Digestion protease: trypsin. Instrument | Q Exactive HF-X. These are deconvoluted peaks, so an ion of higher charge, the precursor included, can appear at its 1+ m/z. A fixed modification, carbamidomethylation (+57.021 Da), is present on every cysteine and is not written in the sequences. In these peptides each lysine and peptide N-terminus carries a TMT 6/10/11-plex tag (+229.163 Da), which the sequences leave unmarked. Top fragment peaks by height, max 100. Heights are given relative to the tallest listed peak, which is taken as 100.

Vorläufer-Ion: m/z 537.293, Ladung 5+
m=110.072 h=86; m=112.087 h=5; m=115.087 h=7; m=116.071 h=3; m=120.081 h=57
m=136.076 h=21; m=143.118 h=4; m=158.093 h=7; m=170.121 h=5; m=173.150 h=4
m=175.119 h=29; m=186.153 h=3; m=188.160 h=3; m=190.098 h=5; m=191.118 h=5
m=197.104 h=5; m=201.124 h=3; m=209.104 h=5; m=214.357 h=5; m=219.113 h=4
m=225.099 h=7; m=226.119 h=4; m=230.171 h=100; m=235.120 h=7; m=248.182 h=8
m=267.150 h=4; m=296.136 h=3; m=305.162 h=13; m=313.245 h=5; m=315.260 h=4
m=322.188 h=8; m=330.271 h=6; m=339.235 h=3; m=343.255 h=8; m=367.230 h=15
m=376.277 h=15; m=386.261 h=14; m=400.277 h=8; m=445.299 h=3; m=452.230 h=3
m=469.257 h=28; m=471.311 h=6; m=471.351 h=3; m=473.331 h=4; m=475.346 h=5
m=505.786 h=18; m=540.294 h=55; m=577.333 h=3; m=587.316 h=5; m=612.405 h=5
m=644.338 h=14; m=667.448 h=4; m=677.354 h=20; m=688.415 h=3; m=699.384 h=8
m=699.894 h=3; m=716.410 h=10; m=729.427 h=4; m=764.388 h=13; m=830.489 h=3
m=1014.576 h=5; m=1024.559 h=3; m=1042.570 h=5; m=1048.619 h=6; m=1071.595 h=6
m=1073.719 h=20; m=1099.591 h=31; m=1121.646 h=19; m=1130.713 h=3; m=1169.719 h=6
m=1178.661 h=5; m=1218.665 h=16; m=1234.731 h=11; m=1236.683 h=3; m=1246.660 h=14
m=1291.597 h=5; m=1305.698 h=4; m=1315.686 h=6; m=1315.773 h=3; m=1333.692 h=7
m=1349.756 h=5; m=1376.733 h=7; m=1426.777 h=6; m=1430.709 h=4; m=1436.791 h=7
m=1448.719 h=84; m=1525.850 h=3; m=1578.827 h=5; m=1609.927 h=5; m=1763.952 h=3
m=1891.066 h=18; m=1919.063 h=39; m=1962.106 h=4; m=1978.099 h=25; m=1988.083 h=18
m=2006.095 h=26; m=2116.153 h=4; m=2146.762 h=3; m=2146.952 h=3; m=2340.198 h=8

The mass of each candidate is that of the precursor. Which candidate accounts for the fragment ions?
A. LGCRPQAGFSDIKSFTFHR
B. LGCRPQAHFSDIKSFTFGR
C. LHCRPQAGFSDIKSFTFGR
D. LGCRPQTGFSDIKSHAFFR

The answer is LGCRPQTGFSDIKSHAFFR, option D. Match counts for b and y ions: 5 for A, 6 for B, 4 for C and 21 for D.

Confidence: 99%
Explained peaks: Imm-H at 110.072; Imm-R-NH3 at 112.087; Imm-F at 120.081; y1-NH3 at 158.093; y1 at 175.119; AF-CO internal at 191.118; SH-CO internal at 197.104; HA internal at 209.104; AF internal at 219.113; SH internal at 225.099; PQ internal at 226.119; tag ion at 230.171; SHA internal at 296.136; y2-NH3 at 305.162; a1 at 315.260; y2 at 322.188; b1 at 343.255; b2 at 400.277; KS internal at 445.299; y3-NH3 at 452.230; y3 at 469.257; IK internal at 471.351; y4 at 540.294; y5 at 677.354; a4 at 688.415; b4-NH3 at 699.384; b4 at 716.410; y6 at 764.388; a7 at 1014.576; b7-H2O at 1024.559; b7 at 1042.570; a8 at 1071.595; b8 at 1099.591; y7 at 1121.646; a9 at 1218.665; y8 at 1234.731; b9 at 1246.660; a10 at 1305.698; b10-H2O at 1315.686; b10 at 1333.692; y9 at 1349.756; b11-H2O at 1430.709; y10 at 1436.791; b11 at 1448.719; a13 at 1891.066; b13 at 1919.063; a14 at 1978.099; b14-H2O at 1988.083; b14 at 2006.095; y18 at 2340.198